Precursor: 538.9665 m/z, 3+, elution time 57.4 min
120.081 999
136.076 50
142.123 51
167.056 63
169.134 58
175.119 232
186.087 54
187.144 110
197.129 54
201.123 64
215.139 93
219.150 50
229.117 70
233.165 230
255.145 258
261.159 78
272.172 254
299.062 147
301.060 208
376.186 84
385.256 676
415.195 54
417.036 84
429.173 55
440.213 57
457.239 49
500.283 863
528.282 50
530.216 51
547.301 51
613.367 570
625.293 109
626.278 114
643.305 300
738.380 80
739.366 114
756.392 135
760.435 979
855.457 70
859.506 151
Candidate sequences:
  LTGANADLVFLDLPR (99%)
PTMs: none | Molecular formula: C73H119N19O22 | Monoisotopic mass: 1613.8777 Da | Cleavages seen: 11 of 14 | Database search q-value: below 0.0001 | Protein: Uncharacterized protein (FRAAL5839, Q0RDJ8) | Location: 173-187 | Taxon: Frankia alni
Assigned peaks:
175.119	y1
272.172	y2
385.256	y3
500.283	y4
613.367	y5
760.435	y6
859.506	y7
215.139	b2
457.239	b5
528.282	b6
643.305	b7
756.392	b8
855.457	b9
255.145	y2-NH3
197.129	b2-H2O
440.213	b5-NH3
625.293	b7-H2O
626.278	b7-NH3
738.380	b8-H2O
739.366	b8-NH3
187.144	a2
186.087	internal-AN
201.123	internal-DL-CO
229.117	internal-DL
233.165	internal-FL-CO
261.159	internal-FL
376.186	internal-FLD
120.081	imm. F

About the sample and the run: Derived from Frankia alni ACN14a. The sample: strain: ACN14a. The proteins were cleaved with trypsin. Source instrument: Q Exactive.